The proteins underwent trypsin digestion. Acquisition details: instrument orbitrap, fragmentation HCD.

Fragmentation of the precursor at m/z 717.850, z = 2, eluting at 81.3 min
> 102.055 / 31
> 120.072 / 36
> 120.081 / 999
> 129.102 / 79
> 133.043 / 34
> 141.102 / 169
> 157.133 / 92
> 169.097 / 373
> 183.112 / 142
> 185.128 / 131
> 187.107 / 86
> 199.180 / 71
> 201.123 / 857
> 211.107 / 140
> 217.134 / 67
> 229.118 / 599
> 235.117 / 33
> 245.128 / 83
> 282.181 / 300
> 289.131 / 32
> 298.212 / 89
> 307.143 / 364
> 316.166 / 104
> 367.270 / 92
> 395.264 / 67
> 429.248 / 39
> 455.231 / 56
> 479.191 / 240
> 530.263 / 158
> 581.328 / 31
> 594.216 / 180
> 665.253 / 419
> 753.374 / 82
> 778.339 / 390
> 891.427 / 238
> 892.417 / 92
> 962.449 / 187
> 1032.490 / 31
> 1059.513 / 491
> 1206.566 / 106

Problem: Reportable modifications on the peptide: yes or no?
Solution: Yes, report carbamidomethylation on C12.

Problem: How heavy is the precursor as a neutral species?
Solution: Taking the proton mass 1.00728 off the m/z and then multiplying by 2 gives 1433.685 Da.

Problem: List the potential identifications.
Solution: EVFPALLADGDC[+57.0215]K
P(correct): 0.99

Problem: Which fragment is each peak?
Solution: 102.055 is a1; 120.081 is imm F; 129.102 is y1-H2O; 133.043 is imm C(cam); 141.102 is internal PA-CO; 157.133 is internal AL-CO; 169.097 is internal PA; 185.128 is internal AL; 201.123 is a2; 211.107 is b2-H2O; 217.134 is internal FP-CO; 229.118 is b2; 245.128 is internal FP; 282.181 is internal PAL; 289.131 is y2-H2O; 298.212 is internal ALL; 307.143 is y2; 316.166 is internal FPA; 395.264 is internal PALL; 429.248 is internal FPAL; 455.231 is b4-H2O; 479.191 is y4; 530.263 is y10++; 581.328 is internal PALLAD; 594.216 is y5; 665.253 is y6; 778.339 is y7; 891.427 is y8; 962.449 is y9; 1059.513 is y10; 1206.566 is y11

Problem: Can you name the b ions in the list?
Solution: b2.